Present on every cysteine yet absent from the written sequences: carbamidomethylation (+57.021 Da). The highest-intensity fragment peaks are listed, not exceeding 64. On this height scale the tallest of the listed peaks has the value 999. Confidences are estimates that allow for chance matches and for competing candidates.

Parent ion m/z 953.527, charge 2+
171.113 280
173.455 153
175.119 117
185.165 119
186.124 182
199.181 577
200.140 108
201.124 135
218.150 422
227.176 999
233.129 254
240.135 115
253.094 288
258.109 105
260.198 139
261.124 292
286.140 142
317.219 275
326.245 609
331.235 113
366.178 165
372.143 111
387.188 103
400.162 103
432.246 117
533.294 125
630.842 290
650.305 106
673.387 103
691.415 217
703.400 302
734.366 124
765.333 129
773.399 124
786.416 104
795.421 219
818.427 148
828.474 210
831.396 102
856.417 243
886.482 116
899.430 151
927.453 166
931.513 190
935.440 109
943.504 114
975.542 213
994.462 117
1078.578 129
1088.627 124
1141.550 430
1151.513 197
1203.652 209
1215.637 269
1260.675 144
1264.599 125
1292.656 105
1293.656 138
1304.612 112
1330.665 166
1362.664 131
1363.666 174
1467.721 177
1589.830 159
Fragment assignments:
- 218.150: y2 +AK
- 317.219: y3 +V
- 432.246: y4 +D
- 533.294: y5 +T
- 703.400: y7 +GL
- 818.427: y8 +D
- 931.513: y9 +L
- 1078.578: y10 +F
- 1215.637: y11 +H
- 1330.665: y12 +D
- 1467.721: y13 +H
- 734.366: y13(2+)
- 227.176: b2 +LI
- 326.245: b3 +V
- 691.415: b6 +IHD
- 828.474: b7 +H
- 975.542: b8 +F
- 1088.627: b9 +L
- 1203.652: b10 +D
- 1260.675: b11 +G
- 630.842: b11(2+)
- 1589.830: b14 +LTD
- 795.421: b14(2+)
- 200.140: y2-H2O
- 201.124: y2-NH3
- 786.416: b14-H2O(2+)
- 199.181: a2
- 171.113: int GL
- 253.094: int HD
- 286.140: int LDG
- 366.178: int IHD
- 387.188: int DGLT
- 400.162: int DHF
Candidate peptides: {"LIVIHDHFLDGLTDVAK": 0.99}
PTMs: none; Explained intensity: 63%; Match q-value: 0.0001; Species: Fusobacterium nucleatum; Residues the ladder does not order: A16-K17

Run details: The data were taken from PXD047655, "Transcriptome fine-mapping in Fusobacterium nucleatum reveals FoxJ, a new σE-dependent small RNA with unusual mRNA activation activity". Sample species: Fusobacterium nucleatum subsp. nucleatum ATCC 23726. Recorded for this sample: strain: ATCC 23726; material: cells; genome: NZ_CP028109.1. The proteins underwent trypsin digestion. Peptides were fragmented with HCD and the spectra were recorded on Orbitrap Fusion.